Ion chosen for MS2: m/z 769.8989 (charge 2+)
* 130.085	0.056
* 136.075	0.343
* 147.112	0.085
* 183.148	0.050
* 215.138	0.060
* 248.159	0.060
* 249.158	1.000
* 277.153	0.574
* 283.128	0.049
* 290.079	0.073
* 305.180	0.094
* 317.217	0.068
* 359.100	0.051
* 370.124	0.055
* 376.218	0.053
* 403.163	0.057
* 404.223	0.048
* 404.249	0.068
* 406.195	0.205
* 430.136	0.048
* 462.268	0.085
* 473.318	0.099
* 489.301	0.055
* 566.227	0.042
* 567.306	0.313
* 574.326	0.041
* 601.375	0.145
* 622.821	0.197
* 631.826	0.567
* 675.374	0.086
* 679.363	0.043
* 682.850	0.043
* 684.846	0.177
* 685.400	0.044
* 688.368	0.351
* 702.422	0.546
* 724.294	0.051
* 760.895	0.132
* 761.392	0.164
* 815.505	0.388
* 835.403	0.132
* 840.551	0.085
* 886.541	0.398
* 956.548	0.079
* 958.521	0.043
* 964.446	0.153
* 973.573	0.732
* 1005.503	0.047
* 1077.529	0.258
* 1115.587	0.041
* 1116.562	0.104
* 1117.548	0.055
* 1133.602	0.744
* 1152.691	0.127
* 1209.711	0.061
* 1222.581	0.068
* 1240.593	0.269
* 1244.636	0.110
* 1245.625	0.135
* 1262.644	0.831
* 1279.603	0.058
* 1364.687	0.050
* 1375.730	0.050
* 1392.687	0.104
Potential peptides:
  YLEC(+57.02)SALTQRGLK - very strong
Mods: carbamidomethylation on C4
Formula: C66H111N19O21S
Precursor error: -5.9 ppm
Share of listed intensity explained: 79%
Bonds covered: 12 of 12
Neutral mass: 1537.783 Da
Residues the ladder does not order: none
Fragment annotation: 130.085 -> y1-NH3 | 136.075 -> Y immonium | 147.112 -> y1 | 215.138 -> LT internal | 249.158 -> a2 | 277.153 -> b2 | 290.079 -> EC(+57.02) internal | 317.217 -> y3 | 403.163 -> LEC(+57.02) internal | 406.195 -> b3 | 473.318 -> y4 | 566.227 -> b4 | 567.306 -> y10 2+ | 601.375 -> y5 | 622.821 -> y11-H2O 2+ | 631.826 -> y11 2+ | 679.363 -> y12-H2O 2+ | 685.400 -> y6-NH3 | 688.368 -> y12 2+ | 702.422 -> y6 | 724.294 -> b6 | 760.895 -> parent-H2O 2+ | 761.392 -> parent-NH3 2+ | 815.505 -> y7 | 886.541 -> y8 | 956.548 -> y9-NH3 | 973.573 -> y9 | 1115.587 -> y10-H2O | 1133.602 -> y10 | 1222.581 -> b10 | 1244.636 -> y11-H2O | 1245.625 -> y11-NH3 | 1262.644 -> y11 | 1279.603 -> b11 | 1364.687 -> a12 | 1375.730 -> y12 | 1392.687 -> b12

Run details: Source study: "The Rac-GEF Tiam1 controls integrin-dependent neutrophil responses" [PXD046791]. Organism of origin: Mus musculus. Sample details: material: neutrophils; treatment: fMLP; bait GST-Rac1-G15A; extract: GST-Rac1-G15A pull-down, high-pH reversed-phase fractions. The proteins underwent trypsin digestion. Fragmentation: HCD; instrument: Orbitrap Fusion Lumos.